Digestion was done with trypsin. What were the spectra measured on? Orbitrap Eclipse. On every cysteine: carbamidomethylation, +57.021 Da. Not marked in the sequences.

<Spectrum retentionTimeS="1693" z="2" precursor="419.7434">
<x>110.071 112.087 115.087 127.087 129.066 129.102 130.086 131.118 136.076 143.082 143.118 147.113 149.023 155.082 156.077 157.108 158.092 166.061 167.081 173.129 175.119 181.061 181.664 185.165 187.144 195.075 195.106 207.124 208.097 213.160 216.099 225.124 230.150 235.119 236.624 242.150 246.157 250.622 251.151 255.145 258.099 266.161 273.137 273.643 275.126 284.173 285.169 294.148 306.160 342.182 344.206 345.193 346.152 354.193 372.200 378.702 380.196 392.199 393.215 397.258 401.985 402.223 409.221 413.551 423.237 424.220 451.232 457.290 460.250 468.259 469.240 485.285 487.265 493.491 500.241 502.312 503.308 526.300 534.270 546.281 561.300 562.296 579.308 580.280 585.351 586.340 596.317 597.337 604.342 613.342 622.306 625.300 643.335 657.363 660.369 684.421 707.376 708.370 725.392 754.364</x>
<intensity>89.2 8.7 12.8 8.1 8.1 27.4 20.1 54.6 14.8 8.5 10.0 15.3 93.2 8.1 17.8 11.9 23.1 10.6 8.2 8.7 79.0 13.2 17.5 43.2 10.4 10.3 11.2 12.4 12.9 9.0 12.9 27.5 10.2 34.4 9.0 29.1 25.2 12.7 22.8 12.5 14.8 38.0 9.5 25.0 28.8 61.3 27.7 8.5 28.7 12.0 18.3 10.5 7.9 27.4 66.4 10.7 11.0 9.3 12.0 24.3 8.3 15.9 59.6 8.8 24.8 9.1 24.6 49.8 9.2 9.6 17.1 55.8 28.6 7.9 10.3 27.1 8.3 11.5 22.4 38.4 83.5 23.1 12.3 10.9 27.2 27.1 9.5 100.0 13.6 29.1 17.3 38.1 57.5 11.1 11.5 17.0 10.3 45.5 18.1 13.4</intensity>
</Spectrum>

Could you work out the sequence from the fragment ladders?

Precursor: m/z 419.7434; charge: 2+; neutral mass: 837.472 Da.

y series, C-terminal residue first, counted from water plus a proton (19.018):
y1 147.113: +128.095 = K
y2 284.173: +137.060 = H
y3 397.258: +113.085 = L/I
y4 526.300: +129.042 = E
y5 597.337: +71.037 = A
y6 725.392: +128.055 = Q
Going from the last y ion to the whole peptide (MH+): 113.09 = L/I

Peptide: LQAELHK | calculated mass: 837.471 Da. Note that the steps do not separate L from I.

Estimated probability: 99%
Matched peaks: 110.071 -> H immonium | 129.102 -> y1-H2O | 130.086 -> y1-NH3 | 147.113 -> y1 | 225.124 -> b2-NH3 | 242.150 -> b2 | 266.161 -> y2-H2O | 284.173 -> y2 | 354.193 -> y6-H2O++ | 380.196 -> internal-ELH | 397.258 -> y3 | 424.220 -> b4-H2O | 451.232 -> internal-AELH | 526.300 -> y4 | 597.337 -> y5 | 708.370 -> y6-NH3 | 725.392 -> y6